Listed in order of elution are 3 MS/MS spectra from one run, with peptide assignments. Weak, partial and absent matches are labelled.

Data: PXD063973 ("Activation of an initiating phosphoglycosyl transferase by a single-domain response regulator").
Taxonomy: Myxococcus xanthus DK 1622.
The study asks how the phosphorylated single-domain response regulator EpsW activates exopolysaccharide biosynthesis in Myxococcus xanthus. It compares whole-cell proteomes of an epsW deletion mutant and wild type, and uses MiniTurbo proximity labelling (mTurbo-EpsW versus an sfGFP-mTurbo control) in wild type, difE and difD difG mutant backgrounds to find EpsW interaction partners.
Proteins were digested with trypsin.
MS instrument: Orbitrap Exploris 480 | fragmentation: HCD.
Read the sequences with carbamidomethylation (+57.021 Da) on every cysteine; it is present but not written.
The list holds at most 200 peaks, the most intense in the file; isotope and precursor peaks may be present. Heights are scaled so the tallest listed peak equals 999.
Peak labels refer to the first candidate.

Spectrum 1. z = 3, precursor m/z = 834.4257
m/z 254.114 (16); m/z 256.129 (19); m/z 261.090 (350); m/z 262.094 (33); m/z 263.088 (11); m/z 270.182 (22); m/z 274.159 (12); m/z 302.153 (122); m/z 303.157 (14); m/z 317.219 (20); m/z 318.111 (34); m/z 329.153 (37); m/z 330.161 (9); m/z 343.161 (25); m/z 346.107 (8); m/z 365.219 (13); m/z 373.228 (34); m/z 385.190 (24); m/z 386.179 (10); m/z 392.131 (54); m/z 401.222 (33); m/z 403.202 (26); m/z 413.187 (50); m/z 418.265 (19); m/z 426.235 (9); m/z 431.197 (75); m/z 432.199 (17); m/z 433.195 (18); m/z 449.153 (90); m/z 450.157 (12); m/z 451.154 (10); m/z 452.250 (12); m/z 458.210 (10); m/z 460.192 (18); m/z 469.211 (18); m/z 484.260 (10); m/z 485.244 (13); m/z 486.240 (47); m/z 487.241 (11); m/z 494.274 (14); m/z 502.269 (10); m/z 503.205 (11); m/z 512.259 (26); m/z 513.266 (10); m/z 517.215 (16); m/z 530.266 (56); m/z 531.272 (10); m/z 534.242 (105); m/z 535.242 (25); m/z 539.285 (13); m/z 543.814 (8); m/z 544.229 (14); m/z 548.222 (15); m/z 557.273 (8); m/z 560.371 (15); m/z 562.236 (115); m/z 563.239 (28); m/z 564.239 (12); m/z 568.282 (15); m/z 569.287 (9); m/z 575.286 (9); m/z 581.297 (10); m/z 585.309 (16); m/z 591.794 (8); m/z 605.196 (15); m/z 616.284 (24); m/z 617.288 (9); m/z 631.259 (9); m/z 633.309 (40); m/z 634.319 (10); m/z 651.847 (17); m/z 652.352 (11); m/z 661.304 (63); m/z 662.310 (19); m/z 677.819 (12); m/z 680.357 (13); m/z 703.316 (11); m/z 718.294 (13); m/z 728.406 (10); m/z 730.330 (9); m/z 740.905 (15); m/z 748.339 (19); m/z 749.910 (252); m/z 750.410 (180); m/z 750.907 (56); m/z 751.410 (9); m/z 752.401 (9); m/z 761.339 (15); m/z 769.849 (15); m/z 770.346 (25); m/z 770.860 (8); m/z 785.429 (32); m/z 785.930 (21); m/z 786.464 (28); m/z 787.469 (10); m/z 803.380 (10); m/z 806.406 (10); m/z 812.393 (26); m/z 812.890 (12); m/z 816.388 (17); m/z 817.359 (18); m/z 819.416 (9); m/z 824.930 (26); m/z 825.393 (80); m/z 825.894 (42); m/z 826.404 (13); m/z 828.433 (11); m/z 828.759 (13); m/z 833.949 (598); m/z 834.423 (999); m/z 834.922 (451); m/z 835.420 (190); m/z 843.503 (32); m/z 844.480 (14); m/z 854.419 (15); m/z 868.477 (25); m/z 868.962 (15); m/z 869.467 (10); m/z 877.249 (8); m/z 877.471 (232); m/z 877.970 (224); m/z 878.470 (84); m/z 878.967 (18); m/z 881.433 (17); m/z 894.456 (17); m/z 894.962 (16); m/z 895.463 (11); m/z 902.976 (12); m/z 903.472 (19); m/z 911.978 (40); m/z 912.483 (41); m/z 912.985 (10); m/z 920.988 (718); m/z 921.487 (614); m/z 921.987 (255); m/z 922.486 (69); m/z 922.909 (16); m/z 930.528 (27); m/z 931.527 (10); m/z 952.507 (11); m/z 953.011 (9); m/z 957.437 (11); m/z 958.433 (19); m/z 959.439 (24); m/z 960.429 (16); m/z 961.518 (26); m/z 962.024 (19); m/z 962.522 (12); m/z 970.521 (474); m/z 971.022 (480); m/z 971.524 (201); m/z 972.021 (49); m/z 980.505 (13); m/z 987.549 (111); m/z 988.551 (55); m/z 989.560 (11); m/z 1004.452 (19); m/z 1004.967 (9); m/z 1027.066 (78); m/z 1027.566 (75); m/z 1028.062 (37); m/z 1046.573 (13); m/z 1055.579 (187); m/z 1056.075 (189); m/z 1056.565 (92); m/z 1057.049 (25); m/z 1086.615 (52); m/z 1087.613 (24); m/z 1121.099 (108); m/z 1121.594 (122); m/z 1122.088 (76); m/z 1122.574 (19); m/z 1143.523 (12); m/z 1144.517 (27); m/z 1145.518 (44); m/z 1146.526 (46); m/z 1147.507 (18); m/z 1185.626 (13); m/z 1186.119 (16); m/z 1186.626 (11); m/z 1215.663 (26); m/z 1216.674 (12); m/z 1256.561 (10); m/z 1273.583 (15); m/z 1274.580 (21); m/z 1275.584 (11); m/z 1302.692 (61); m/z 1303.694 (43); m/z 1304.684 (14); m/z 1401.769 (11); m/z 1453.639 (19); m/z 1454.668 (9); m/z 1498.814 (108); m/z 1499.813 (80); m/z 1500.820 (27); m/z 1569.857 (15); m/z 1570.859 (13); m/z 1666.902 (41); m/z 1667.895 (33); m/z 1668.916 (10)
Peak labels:
| m/z | ion |
|---|---|
| 317.219 | y3 +IGK |
| 418.265 | y4 +T |
| 560.371 | y5 +K(+14.02) |
| 843.503 | y8 +GPE |
| 930.528 | y9 +S |
| 987.549 | y10 +G |
| 494.274 | y10^2+ |
| 1086.615 | y11 +V |
| 543.814 | y11^2+ |
| 1215.663 | y12 +E |
| 1302.692 | y13 +S |
| 651.847 | y13^2+ |
| 1401.769 | y14 +V |
| 1498.814 | y15 +P |
| 749.910 | y15^2+ |
| 1569.857 | y16 +A |
| 785.429 | y16^2+ |
| 1666.902 | y17 +P |
| 877.471 | y18^2+ +S |
| 920.988 | y19^2+ +S |
| 970.521 | y20^2+ +V |
| 1027.066 | y21^2+ +L |
| 1055.579 | y22^2+ +G |
| 1121.099 | y23^2+ +M |
| 1185.626 | y24^2+ +E |
| 261.090 | b2 +ME |
| 392.131 | b3 +M |
| 449.153 | b4 +G |
| 562.236 | b5 +L |
| 661.304 | b6 +V |
| 748.339 | b7 +S |
| 740.905 | y15-H2O^2+ |
| 868.962 | y18-NH3^2+ |
| 911.978 | y19-H2O^2+ |
| 961.518 | y20-H2O^2+ |
| 1046.573 | y22-H2O^2+ |
| 544.229 | b5-H2O |
| 730.330 | b7-H2O |
| 817.359 | b8-H2O |
| 534.242 | a5 |
| 633.309 | a6 |
| 834.423 | prec^3+ |
| 256.129 | internal SPA |
| 270.182 | internal GLV |
| 302.153 | internal MGL |
| 318.111 | internal EMG |
| 343.161 | internal SSPA |
| 365.219 | internal PAPV |
| 401.222 | internal MGLV |
| 426.235 | internal GPEK(+14.02) |
| 431.197 | internal EMGL |
| 452.250 | internal PAPVS |
| 581.297 | internal PAPVSE |
| 262.094 | b2 iso1 |
| 303.157 | internal MGL iso1 |
| 432.199 | internal EMGL iso1 |
| 450.157 | b4 iso1 |
| 535.242 | a5 iso1 |
| 563.239 | b5 iso1 |
| 564.239 | b5 iso2 |
| 652.352 | y13^2+ iso1 |
| 662.310 | b6 iso1 |
| 750.410 | y15^2+ iso1 |
| 750.907 | y15^2+ iso2 |
| 751.410 | y15^2+ iso3 |
| 785.930 | y16^2+ iso1 |
| 869.467 | y18-NH3^2+ iso1 |
| 877.970 | y18^2+ iso1 |
| 878.470 | y18^2+ iso2 |
| 878.967 | y18^2+ iso3 |
| 912.483 | y19-H2O^2+ iso1 |
| 912.985 | y19-H2O^2+ iso2 |
| 921.487 | y19^2+ iso1 |
| 921.987 | y19^2+ iso2 |
| 922.486 | y19^2+ iso3 |
| 931.527 | y9 iso1 |
| 962.024 | y20-H2O^2+ iso1 |
| 962.522 | y20-H2O^2+ iso2 |
| 971.022 | y20^2+ iso1 |
| 971.524 | y20^2+ iso2 |
| 972.021 | y20^2+ iso3 |
| 988.551 | y10 iso1 |
| 989.560 | y10 iso2 |
| 1027.566 | y21^2+ iso1 |
| 1028.062 | y21^2+ iso2 |
| 1056.075 | y22^2+ iso1 |
| 1087.613 | y11 iso1 |
| 1121.594 | y23^2+ iso1 |
| 1122.088 | y23^2+ iso2 |
| 1186.119 | y24^2+ iso1 |
| 1186.626 | y24^2+ iso2 |
| 1216.674 | y12 iso1 |
| 1303.694 | y13 iso1 |
| 1499.813 | y15 iso1 |
| 1500.820 | y15 iso2 |
| 1570.859 | y16 iso1 |
| 1667.895 | y17 iso1 |
Proposed peptide: MEMGLVSSPAPVSEVGSGPEK(+14.02)TIGK - good, 85%; else MEMGLVSSPAPVSEVGSGPE(+14.02)KTIGK - speculative, 5%
Localization is not certain.

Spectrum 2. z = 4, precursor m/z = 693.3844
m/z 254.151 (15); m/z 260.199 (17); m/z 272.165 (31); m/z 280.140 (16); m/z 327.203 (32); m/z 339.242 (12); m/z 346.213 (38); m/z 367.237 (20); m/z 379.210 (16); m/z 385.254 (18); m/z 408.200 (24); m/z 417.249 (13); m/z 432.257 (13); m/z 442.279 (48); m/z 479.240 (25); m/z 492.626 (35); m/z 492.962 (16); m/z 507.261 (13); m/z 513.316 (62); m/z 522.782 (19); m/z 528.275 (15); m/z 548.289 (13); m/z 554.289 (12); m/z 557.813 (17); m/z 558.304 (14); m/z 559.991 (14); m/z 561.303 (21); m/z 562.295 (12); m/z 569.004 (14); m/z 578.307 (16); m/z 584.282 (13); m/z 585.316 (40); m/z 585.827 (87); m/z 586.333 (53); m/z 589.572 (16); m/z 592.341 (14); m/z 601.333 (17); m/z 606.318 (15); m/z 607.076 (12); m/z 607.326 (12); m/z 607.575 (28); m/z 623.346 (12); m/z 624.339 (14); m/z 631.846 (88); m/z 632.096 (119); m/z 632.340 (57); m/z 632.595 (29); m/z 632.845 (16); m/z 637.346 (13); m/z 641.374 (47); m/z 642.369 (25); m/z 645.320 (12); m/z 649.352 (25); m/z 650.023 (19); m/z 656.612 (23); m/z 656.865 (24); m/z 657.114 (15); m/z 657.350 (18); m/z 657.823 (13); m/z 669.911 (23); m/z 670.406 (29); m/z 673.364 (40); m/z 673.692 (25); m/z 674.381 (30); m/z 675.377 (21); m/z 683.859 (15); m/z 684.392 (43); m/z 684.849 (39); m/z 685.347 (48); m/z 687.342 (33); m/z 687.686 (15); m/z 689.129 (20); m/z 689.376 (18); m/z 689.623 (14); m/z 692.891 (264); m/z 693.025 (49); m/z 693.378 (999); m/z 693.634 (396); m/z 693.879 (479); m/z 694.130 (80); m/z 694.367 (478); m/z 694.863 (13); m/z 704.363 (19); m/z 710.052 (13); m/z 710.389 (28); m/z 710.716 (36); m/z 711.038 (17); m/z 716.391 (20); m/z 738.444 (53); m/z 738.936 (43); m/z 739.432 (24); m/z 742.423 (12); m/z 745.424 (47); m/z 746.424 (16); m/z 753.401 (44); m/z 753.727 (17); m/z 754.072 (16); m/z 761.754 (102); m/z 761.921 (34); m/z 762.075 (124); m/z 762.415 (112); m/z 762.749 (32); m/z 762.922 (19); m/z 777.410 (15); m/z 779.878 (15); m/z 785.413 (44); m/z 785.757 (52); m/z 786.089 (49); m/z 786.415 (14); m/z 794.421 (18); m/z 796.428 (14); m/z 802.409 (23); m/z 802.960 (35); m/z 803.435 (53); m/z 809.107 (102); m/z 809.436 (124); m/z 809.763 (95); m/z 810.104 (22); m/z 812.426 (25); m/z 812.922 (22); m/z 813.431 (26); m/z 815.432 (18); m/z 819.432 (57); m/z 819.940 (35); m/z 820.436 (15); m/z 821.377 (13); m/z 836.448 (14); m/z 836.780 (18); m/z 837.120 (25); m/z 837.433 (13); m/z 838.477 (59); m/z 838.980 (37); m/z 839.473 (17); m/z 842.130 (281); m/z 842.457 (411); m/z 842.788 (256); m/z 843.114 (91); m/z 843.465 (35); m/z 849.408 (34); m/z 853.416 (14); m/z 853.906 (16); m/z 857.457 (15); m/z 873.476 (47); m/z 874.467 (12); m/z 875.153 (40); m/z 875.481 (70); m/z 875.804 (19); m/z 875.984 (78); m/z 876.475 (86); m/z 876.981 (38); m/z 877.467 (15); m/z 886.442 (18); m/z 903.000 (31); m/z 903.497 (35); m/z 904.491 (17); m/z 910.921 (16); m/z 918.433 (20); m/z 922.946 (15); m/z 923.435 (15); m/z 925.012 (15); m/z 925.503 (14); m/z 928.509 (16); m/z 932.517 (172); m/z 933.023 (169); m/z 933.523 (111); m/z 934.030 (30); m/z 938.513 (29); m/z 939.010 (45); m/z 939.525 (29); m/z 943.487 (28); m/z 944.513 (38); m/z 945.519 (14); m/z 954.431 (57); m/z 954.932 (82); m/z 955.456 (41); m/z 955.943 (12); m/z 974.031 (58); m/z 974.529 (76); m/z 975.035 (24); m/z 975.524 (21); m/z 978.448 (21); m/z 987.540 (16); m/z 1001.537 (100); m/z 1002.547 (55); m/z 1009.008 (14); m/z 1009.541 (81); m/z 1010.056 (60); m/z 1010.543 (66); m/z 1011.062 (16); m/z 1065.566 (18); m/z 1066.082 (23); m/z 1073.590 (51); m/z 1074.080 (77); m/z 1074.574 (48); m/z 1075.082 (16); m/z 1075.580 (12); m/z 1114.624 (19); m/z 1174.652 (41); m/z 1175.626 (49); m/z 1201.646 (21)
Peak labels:
| m/z | ion |
|---|---|
| 385.254 | y3 +PIR |
| 442.279 | y4 +G |
| 513.316 | y5 +A |
| 641.374 | y6 +Q |
| 669.911 | y12^2+ |
| 738.444 | y13^2+ +H |
| 492.626 | y13^3+ |
| 802.960 | y14^2+ +E |
| 838.477 | y15^2+ +A |
| 903.000 | y16^2+ +E |
| 938.513 | y17^2+ +A |
| 974.031 | y18^2+ +A |
| 1009.541 | y19^2+ +A |
| 673.364 | y19^3+ |
| 1073.590 | y20^2+ +Q |
| 761.754 | y21^3+ +H |
| 785.413 | y22^3+ +A |
| 809.107 | y23^3+ +A |
| 607.076 | y23^4+ |
| 842.130 | y24^3+ +V |
| 631.846 | y24^4+ |
| 875.153 | y25^3+ +V |
| 656.612 | y25^4+ |
| 346.213 | b3 +FVV |
| 417.249 | b4 +A |
| 753.401 | b7 +AHQ |
| 548.289 | b11^2+ |
| 1009.008 | b19^2+ |
| 1065.566 | b20^2+ +L |
| 624.339 | y6-NH3 |
| 877.467 | b9-H2O |
| 689.129 | prec-NH3^4+ |
| 693.378 | prec^4+ |
| 280.140 | internal AAH |
| 379.210 | internal VAAH |
| 408.200 | internal AAHQ |
| 492.962 | y13^3+ iso1 |
| 607.326 | y23^4+ iso1 |
| 607.575 | y23^4+ iso2 |
| 632.096 | y24^4+ iso1 |
| 656.865 | y25^4+ iso1 |
| 657.114 | y25^4+ iso2 |
| 673.692 | y19^3+ iso1 |
| 689.376 | prec-NH3^4+ iso1 |
| 689.623 | prec-NH3^4+ iso2 |
| 693.634 | prec^4+ iso1 |
| 693.879 | prec^4+ iso2 |
| 694.130 | prec^4+ iso3 |
| 809.436 | y23^3+ iso1 |
| 809.763 | y23^3+ iso2 |
| 810.104 | y23^3+ iso3 |
| 838.980 | y15^2+ iso1 |
| 875.481 | y25^3+ iso1 |
| 903.497 | y16^2+ iso1 |
| 939.010 | y17^2+ iso1 |
| 974.529 | y18^2+ iso1 |
| 975.035 | y18^2+ iso2 |
Proposed peptide: FVVAAHQAAAEAEHARPLFLQAGPIR - good, 90%

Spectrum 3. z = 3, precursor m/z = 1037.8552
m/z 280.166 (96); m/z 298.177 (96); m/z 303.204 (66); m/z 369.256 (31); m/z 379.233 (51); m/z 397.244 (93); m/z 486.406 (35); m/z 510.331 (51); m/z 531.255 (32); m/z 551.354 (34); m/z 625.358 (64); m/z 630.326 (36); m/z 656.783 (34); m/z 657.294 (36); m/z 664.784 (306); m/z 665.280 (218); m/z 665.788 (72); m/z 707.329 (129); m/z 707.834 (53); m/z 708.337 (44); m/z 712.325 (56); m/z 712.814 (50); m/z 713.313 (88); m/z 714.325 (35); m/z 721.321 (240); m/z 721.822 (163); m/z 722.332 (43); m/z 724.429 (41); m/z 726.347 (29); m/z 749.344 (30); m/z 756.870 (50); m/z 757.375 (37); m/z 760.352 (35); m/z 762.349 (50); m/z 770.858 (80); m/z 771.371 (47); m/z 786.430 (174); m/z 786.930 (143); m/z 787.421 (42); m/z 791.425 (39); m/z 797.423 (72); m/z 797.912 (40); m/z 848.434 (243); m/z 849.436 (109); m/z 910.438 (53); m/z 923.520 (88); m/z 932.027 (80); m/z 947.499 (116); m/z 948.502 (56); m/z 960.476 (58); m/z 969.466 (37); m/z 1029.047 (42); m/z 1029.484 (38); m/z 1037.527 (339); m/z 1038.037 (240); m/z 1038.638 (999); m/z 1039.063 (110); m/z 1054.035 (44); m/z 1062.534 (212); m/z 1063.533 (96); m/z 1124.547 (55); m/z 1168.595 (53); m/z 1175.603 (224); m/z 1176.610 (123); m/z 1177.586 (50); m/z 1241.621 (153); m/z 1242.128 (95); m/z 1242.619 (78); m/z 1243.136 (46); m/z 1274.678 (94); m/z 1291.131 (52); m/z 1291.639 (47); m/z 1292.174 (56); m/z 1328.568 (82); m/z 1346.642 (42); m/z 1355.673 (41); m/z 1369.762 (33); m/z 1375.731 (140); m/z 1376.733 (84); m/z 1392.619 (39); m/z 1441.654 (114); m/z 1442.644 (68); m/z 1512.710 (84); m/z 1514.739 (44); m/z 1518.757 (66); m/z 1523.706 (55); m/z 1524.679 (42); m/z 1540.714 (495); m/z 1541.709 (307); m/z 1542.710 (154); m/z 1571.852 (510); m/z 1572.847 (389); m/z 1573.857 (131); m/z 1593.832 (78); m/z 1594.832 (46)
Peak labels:
| m/z | ion |
|---|---|
| 303.204 | y3 +VGK |
| 791.425 | y7 |
| 848.434 | y8 +G |
| 947.499 | y9 +V |
| 1062.534 | y10 +D |
| 1175.603 | y11 +I |
| 1274.678 | y12 +V |
| 1375.731 | y13 +T |
| 1571.852 | y15 +PV |
| 786.430 | y15^2+ |
| 1241.621 | y23^2+ |
| 1291.131 | y24^2+ +V |
| 531.255 | b5 |
| 630.326 | b6 +V |
| 1328.568 | b12 |
| 1441.654 | b13 +L |
| 1540.714 | b14 +V |
| 1523.706 | b14-NH3 |
| 1512.710 | a14 |
| 280.166 | internal PVT-H2O |
| 298.177 | internal PVT |
| 397.244 | internal VPVT |
| 510.331 | internal PVTVI |
| 625.358 | internal PVTVID |
| 786.930 | y15^2+ iso1 |
| 849.436 | y8 iso1 |
| 948.502 | y9 iso1 |
| 1063.533 | y10 iso1 |
| 1176.610 | y11 iso1 |
| 1242.128 | y23^2+ iso1 |
| 1242.619 | y23^2+ iso2 |
| 1291.639 | y24^2+ iso1 |
| 1376.733 | y13 iso1 |
| 1541.709 | b14 iso1 |
| 1542.710 | b14 iso2 |
| 1572.847 | y15 iso1 |
| 1573.857 | y15 iso2 |
Proposed peptide: IGMTQVFNDEGNLVPVTVIDVGTCQVVGK with a sodium ion in place of a proton (+21.982 Da) (unlocalised) - tentative, 40%